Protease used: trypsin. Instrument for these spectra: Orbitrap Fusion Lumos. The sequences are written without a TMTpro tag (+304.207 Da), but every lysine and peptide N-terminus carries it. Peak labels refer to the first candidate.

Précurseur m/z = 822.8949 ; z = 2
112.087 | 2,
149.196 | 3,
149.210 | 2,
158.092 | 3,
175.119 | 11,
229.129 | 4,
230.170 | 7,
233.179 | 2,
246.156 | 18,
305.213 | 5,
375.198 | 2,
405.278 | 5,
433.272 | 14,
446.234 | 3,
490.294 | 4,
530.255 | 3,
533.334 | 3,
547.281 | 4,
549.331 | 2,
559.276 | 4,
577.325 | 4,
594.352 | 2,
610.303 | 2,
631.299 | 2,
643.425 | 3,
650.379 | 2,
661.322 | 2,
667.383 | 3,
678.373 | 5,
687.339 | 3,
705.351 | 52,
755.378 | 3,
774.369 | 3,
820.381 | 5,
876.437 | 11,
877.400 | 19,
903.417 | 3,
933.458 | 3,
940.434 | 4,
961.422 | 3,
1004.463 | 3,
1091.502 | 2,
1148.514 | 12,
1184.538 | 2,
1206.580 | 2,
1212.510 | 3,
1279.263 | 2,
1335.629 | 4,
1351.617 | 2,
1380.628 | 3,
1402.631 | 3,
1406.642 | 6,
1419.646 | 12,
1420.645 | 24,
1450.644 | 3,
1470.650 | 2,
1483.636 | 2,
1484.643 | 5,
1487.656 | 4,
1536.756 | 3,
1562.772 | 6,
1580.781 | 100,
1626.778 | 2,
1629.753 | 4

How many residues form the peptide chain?
Length: 13 residues.

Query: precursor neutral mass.
(m/z − 1.00728) × 2 = 1643.775 Da.

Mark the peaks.
175.119 (y1 +R) | 246.156 (y2 +A) | 375.198 (y3 +E) | 446.234 (y4 +A) | 547.281 (y5 +T) | 705.351 (y7 +GT) | 820.381 (y8 +D) | 1212.510 (y12) | 433.272 (b1 +Q) | 490.294 (b2 +G) | 577.325 (b3 +S) | 678.373 (b4 +T) | 940.434 (b6 +M(+15.99)D) | 158.092 (y1-NH3) | 229.129 (y2-NH3) | 530.255 (y5-NH3) | 631.299 (y6-NH3) | 687.339 (y7-H2O) | 903.417 (y9-CH4SO) | 1004.463 (y10-CH4SO) | 1148.514 (y12-CH4SO) | 876.437 (b6-CH4SO) | 933.458 (b7-CH4SO) | 1335.629 (b11-CH4SO) | 405.278 (a1) | 549.331 (a3) | 650.379 (a4) | 112.087 (R-NH3 immonium) | 305.213 (tag ion)

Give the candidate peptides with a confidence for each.
QGSTM(+15.99)DGTTAEAR
P(correct): 99%

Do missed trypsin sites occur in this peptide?
Missed sites: 0.

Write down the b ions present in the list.
b1, b2, b3, b4 and b6.

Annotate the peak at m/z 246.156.
The signal at m/z 246.156 is annotated y2: the last 2 residues (AR), charge 1+.